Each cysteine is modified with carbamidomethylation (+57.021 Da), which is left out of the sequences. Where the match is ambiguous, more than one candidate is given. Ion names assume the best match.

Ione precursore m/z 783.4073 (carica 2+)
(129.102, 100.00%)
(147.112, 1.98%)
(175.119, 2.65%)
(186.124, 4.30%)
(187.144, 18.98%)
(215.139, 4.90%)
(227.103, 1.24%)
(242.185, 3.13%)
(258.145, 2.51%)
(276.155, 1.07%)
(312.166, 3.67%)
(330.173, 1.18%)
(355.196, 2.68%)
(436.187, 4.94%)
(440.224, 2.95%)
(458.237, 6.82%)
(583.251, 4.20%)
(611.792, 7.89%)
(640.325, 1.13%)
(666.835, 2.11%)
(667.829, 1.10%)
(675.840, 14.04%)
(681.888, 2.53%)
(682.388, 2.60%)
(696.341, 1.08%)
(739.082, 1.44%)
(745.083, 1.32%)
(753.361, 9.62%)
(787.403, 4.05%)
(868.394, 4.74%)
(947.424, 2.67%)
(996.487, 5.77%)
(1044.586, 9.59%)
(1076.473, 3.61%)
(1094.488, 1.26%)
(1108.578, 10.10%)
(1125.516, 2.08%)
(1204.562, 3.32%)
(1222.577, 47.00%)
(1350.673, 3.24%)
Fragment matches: {"129.102": "y1-H2O", "1222.577": "y10", "187.144": "a2", "675.840": "y11++", "753.361": "y6", "611.792": "y10++", "996.487": "y8", "436.187": "y3", "215.139": "b2", "868.394": "y7", "583.251": "y4", "1204.562": "y10-H2O", "1350.673": "y11", "242.185": "int LK", "355.196": "int KPE", "258.145": "y2-H2O", "666.835": "y11-H2O++", "1125.516": "y9", "147.112": "y1", "227.103": "int PE", "696.341": "y5", "276.155": "y2"}
Candidate: TLKPEKDGLFCEK isolated at M+1 [probable, 90%]
Monoisotopic mass: 1563.7967 Da | Matched intensity: 80% | Bond coverage: 11 of 12 | Residues the ladder does not order: T1-L2

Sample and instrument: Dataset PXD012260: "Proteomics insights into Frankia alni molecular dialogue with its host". The sample comes from Frankia alni ACN14a. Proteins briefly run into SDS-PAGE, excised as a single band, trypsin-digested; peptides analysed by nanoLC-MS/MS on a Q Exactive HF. Experimental condition: strain: ACN14a. Protease used: trypsin.